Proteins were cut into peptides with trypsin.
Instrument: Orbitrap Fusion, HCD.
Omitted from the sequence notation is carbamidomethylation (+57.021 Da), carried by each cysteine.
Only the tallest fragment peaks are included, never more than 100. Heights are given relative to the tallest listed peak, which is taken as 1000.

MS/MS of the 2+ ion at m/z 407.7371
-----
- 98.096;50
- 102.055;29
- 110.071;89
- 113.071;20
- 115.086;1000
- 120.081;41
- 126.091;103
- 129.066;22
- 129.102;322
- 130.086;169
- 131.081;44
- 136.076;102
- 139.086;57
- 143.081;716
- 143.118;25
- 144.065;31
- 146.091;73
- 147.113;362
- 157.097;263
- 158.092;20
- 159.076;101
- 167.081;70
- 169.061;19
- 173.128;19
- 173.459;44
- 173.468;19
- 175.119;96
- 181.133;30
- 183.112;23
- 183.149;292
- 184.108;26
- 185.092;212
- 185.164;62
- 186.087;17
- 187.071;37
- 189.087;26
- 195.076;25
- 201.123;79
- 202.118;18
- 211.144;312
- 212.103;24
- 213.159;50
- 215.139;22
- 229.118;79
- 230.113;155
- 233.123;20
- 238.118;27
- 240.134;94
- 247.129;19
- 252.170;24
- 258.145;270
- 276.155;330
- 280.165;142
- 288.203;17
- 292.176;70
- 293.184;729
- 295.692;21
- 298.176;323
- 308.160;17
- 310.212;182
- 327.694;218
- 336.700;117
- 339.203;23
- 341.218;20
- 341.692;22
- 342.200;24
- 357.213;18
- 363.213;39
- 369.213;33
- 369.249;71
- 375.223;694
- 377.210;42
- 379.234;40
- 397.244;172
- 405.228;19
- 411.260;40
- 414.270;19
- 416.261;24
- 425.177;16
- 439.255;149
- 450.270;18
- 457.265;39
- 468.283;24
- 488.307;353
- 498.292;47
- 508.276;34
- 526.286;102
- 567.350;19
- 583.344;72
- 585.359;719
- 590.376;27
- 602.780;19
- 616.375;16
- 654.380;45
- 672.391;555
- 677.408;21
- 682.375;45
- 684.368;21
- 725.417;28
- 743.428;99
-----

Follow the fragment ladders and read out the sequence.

A neutral mass of 813.460 Da follows from the precursor at m/z 407.7371 with charge 2+.

y ions: C-terminus first, starting mass water plus a proton (19.018):
y1 147.113: +128.095 = K
y2 276.155: +129.042 = E
y3 375.223: +99.068 = V
y4 488.307: +113.084 = L/I
y5 585.359: +97.052 = P
y6 672.391: +87.032 = S
y7 743.428: +71.037 = A
Interval from the last y ion to the full peptide (MH+): 71.04 = A

From the N-terminus, the b series, with one proton (1.007) as its origin:
b2 143.081: +142.074 = tentatively A + A
b3 230.113: +87.032 = S

The match is the peptide AASPIVEK. Its calculated mass is 813.460 Da. The mass differences alone cannot distinguish L from I.

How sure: 99%
Interpreted peaks: 115.086 -> a2; 293.184 -> y5 2+; 585.359 -> y5; 143.081 -> b2; 375.223 -> y3; 672.391 -> y6; 147.113 -> y1; 488.307 -> y4; 276.155 -> y2; 298.176 -> int. SPI; 129.102 -> y1-H2O; 211.144 -> int. PI; 183.149 -> int. PI-CO; 258.145 -> y2-H2O; 157.097 -> int. SP-CO; 327.694 -> y6-H2O 2+; 185.092 -> int. SP; 310.212 -> int. PIV; 397.244 -> int. SPIV; 130.086 -> y1-NH3; 230.113 -> b3; 439.255 -> int. PIVE; 280.165 -> int. SPI-H2O; 336.700 -> y6 2+; 159.076 -> int. AS; 743.428 -> y7; 201.123 -> int. VE-CO; 229.118 -> int. VE; 167.081 -> int. SP-H2O; 185.164 -> int. IV-CO; 213.159 -> int. IV; 654.380 -> y6-H2O; 131.081 -> int. AS-CO; 363.213 -> y7-H2O 2+; 369.213 -> int. ASPI; 102.055 -> immonium E; 725.417 -> y7-H2O; 342.200 -> int. IVE; 212.103 -> b3-H2O; 567.350 -> y5-H2O; 357.213 -> y3-H2O; 202.118 -> a3